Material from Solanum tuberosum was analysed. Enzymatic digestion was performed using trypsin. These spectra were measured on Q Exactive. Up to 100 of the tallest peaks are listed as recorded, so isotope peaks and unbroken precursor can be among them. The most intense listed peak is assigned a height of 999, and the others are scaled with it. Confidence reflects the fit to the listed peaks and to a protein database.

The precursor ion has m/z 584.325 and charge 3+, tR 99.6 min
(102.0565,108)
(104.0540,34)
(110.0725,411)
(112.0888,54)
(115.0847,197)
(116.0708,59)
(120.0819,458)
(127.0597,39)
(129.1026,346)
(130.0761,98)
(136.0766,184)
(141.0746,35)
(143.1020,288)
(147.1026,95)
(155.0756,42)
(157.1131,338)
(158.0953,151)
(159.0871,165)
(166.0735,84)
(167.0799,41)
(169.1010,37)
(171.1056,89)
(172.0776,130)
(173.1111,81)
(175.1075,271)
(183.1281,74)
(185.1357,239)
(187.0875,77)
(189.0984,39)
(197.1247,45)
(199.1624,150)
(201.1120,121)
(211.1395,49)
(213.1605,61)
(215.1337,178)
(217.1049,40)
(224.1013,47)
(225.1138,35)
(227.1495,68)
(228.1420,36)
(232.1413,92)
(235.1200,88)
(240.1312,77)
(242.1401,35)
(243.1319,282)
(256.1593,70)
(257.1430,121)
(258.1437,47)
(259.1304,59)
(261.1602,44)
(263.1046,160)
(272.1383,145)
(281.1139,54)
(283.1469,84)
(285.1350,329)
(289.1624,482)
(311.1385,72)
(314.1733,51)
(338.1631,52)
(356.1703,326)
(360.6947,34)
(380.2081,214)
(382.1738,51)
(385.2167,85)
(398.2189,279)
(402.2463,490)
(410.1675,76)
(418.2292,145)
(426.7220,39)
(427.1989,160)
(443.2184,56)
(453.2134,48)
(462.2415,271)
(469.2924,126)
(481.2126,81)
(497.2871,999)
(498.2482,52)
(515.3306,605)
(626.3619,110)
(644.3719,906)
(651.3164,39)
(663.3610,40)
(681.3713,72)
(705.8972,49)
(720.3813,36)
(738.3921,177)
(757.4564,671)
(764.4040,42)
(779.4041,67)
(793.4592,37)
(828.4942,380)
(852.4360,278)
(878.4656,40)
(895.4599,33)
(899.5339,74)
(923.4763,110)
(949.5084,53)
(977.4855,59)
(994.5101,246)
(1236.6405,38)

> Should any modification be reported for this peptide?
Modifications to report: none.

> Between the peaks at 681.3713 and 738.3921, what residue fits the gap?
The gap comes to 57.0208. The residue that fits is glycine (G), residue mass 57.0215.

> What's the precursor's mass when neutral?
A neutral mass of 1749.953 Da follows from (m/z − 1.00728) × 3.

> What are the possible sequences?
HFLVPSGNAAIELIGGR (99%)

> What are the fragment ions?
imm. E: 102.06
imm. H: 110.07
imm. F: 120.08
LV internal: 213.16
y2: 232.14
IE internal: 243.13
a2: 257.14
a2 13C: 258.14
FL internal: 261.16
y3-NH3: 272.14
b2: 285.14
y3: 289.16
y6-NH3++: 314.17
b7-H2O++: 360.69
b3-H2O: 380.21
y4-NH3: 385.22
b3: 398.22
y4: 402.25
b8++: 426.72
b9++: 462.24
a4: 469.29
b4: 497.29
y5: 515.33
y6-H2O: 626.36
y6: 644.37
b6-H2O: 663.36
b6: 681.37
b7-H2O: 720.38
b7: 738.39
y7: 757.46
y8: 828.49
b8: 852.44
y9: 899.53
b9: 923.48
b10-NH3: 977.49
b10: 994.51
b12: 1236.64

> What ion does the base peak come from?
At m/z 497.2871: b4, corresponding to the first 4 residues (HFLV), charge 1+.